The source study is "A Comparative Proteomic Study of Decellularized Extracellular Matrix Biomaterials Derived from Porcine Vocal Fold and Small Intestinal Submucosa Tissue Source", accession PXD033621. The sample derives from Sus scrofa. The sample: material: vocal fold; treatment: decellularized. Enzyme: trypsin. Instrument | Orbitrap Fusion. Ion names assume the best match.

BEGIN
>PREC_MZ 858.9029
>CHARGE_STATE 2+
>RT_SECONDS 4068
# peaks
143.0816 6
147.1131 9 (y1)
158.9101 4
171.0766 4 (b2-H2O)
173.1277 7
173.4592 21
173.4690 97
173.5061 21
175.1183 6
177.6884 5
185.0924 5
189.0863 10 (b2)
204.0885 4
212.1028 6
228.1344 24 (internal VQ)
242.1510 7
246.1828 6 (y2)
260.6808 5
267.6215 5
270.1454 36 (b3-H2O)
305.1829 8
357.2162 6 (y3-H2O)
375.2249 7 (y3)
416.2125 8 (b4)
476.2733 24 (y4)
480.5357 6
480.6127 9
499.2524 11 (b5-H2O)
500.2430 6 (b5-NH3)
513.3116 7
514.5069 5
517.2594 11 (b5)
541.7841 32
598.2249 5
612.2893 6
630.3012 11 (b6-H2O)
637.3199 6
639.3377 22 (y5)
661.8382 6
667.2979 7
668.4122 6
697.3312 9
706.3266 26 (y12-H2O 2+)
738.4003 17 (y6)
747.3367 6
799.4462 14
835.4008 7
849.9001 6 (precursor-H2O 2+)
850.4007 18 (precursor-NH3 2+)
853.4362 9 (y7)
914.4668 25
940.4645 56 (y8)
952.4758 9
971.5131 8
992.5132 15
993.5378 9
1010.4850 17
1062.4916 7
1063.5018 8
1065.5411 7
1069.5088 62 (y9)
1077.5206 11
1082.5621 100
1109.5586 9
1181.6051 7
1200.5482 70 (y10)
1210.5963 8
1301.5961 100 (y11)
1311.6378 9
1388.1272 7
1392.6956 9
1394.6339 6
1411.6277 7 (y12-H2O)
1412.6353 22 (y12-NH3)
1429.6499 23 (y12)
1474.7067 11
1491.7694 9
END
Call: STVQTMESDVYTEVK
Assignment confidence: 99%
Explained intensity: 49%
Measured neutral mass: 1715.791 Da